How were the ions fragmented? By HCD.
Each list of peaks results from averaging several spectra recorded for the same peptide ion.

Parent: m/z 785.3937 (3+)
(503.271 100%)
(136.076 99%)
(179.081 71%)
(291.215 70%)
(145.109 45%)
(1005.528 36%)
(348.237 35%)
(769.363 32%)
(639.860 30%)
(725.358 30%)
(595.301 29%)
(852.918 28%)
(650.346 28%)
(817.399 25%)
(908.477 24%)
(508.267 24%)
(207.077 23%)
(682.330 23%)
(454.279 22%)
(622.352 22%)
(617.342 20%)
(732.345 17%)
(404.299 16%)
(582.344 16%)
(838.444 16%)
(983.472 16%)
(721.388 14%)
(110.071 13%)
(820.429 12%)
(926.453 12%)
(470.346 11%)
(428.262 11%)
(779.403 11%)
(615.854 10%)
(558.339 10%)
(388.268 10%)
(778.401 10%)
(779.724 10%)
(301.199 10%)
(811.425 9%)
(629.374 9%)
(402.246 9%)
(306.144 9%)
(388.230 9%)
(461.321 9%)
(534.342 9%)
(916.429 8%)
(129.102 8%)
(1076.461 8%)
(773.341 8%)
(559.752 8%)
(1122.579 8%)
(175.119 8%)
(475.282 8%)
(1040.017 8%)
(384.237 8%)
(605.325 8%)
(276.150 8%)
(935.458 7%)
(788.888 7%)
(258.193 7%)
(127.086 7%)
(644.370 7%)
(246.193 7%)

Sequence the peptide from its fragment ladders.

Taking the precursor at m/z 785.3937 with its charge of 3+, we get a neutral mass of 2353.159 Da.

Stepping through the y ions from the C-terminus, beginning from water plus a proton (19.018):
y1 291.215: +272.197 = K(+144.10)
y2 348.237: +57.022 = G
y(n) 508.267: +160.030 = a gap, perhaps C + G
y(n) 595.301: +87.034 = S
y(n) 682.330: +87.029 = S
y(n) 769.363: +87.033 = S
y(n) 916.429: +147.066 = F
y(n) 1076.461: +160.032 = a gap, perhaps C + G
Gap between the last y ion and the whole peptide (MH+): 1277.71 = an open gap

b series from the N-terminal end, starting value H+ (1.007):
b1 276.150: +275.143 = M with the terminal +144.10
b3 503.271: +227.121 = a gap, perhaps A + R, or L/I + N, or Q + V
b4 650.346: +147.075 = F
b5 721.388: +71.042 = A
b6 778.401: +57.013 = G

Between the cleavages of b 778.401 and y 1076.461, by the precursor mass: 500.31 = an open gap

Partial sequence: [iTRAQ4plex]-M<227.121>FAG<500.31><160.032>FSSS<160.030>GK[iTRAQ4plex].

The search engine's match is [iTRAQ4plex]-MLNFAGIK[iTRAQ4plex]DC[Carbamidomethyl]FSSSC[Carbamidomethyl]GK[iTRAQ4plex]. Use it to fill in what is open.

LN accounts for the 227.121 gap (calc. 227.127).
IK[iTRAQ4plex]D accounts for the 500.31 gap (calc. 500.308).
C[Carbamidomethyl] accounts for the 160.032 gap (calc. 160.031).
C[Carbamidomethyl] accounts for the 160.030 gap (calc. 160.031).
Whole peptide: calculated 2353.159 Da, measured 2353.159.

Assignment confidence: secure
Explained peaks:
145.109 → whole tag
276.150 → b1
291.215 → y1
348.237 → y2
388.230 → internal-K[iTRAQ4plex]D
475.282 → a3
503.271 → b3
508.267 → y3
558.339 → internal-GIK[iTRAQ4plex]D
582.344 → b8++
595.301 → y4
622.352 → a4
639.860 → b9++
650.346 → b4
682.330 → y5
721.388 → b5
732.345 → y10++
769.363 → y6
778.401 → b6
779.724 → p-NH3+++
788.888 → y11++
817.399 → y12++
852.918 → y13++
916.429 → y7
926.453 → y14++
983.472 → y15++
1040.017 → y16++
1076.461 → y8